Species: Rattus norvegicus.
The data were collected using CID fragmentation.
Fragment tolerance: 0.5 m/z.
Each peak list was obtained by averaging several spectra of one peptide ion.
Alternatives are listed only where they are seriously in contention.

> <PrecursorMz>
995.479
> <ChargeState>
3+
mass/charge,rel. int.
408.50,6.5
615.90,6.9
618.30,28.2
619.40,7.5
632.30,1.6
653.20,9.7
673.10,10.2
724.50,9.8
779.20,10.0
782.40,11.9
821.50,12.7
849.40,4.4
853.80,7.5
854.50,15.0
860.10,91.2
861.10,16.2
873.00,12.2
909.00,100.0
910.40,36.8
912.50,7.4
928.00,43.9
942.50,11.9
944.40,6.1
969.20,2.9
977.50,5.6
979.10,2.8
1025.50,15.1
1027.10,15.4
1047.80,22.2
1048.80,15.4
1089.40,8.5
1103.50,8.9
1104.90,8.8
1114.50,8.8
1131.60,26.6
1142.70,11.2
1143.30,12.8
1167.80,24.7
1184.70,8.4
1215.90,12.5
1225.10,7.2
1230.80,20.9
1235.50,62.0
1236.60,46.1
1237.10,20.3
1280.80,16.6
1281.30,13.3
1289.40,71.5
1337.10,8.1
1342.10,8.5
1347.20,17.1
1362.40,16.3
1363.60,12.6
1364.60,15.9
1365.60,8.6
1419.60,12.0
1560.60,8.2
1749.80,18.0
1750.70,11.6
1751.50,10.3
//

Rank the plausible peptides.
MEFPEQQKLPSSFAEPLDKEETEFK
ID confidence: 99%
Could also be: nothing close

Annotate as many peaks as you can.
y10 2+ at 618.30 | y5 at 653.20 | y6 at 782.40 | y22 3+ at 860.10 | y23 3+ at 909.00 | y7 at 910.40 | y8 at 1025.50 | b9-NH3 at 1114.50 | b9 at 1131.60 | y10 at 1235.50 | y10 iso1 at 1236.60 | y22 2+ at 1289.40 | b23-H2O 2+ at 1337.10 | y11 at 1364.60 | y11 iso1 at 1365.60 | b24 2+ at 1419.60 | b15 at 1749.80 | b15 iso1 at 1750.70